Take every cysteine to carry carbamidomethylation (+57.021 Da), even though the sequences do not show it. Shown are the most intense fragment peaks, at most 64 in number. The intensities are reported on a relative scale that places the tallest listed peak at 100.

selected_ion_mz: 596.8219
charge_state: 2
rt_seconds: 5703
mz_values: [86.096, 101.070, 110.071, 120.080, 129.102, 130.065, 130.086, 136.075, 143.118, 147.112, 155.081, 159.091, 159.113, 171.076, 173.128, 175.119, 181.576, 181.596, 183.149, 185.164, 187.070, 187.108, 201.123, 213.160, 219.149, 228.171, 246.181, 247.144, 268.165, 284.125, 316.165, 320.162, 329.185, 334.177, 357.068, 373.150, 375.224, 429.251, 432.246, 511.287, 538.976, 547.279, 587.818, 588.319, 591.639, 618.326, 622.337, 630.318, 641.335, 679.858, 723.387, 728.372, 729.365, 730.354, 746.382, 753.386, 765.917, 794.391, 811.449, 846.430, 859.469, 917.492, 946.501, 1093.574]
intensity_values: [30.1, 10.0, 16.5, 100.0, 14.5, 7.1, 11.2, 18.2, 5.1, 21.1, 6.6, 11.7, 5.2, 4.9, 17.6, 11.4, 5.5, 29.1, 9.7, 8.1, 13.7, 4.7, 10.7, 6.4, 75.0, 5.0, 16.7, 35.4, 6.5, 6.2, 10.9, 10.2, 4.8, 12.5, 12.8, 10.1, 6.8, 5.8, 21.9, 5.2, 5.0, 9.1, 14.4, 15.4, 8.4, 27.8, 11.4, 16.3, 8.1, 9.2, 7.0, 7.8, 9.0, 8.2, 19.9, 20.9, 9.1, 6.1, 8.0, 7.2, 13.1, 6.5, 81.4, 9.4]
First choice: VFSLQWGEVK [secure, 99%]
Elemental formula: C57H85N13O15
Precursor mass error: +0.4 ppm
Backbone bonds with an ion: 9 of 9
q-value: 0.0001
Protein: Complement factor I (CFI, P05156)
Location: 481-490
Precursor neutral mass: 1191.629 Da
Order taken from the database: none
Fragment ions:
m/z 86.096: L/I immonium
m/z 101.070: Q immonium
m/z 120.080: F immonium
m/z 129.102: y1-H2O
m/z 130.086: y1-NH3
m/z 147.112: y1
m/z 159.091: W immonium
m/z 173.128: int. SL-CO
m/z 187.070: int. GE
m/z 201.123: int. SL
m/z 219.149: a2
m/z 228.171: y2-H2O
m/z 246.181: y2
m/z 247.144: b2
m/z 316.165: b3-H2O
m/z 329.185: int. SLQ
m/z 334.177: b3
m/z 373.150: int. WGE
m/z 375.224: y3
m/z 429.251: b4-H2O
m/z 432.246: y4
m/z 587.818: precursor-H2O^2
m/z 588.319: precursor-H2O^2 isotope
m/z 618.326: y5
m/z 728.372: y6-H2O
m/z 746.382: y6
m/z 859.469: y7
m/z 946.501: y8
m/z 1093.574: y9

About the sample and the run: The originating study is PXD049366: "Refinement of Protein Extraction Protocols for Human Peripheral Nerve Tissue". Taxonomy: Homo sapiens. The sample: material: sural nerve tissue, fresh frozen; extract: RIPA buffer then 8 M urea, Bullet Blender; dose: 4700 µg tissue. Enzyme used for proteolysis: trypsin. The fragmentation method was HCD, and the measurements were made on Orbitrap Eclipse.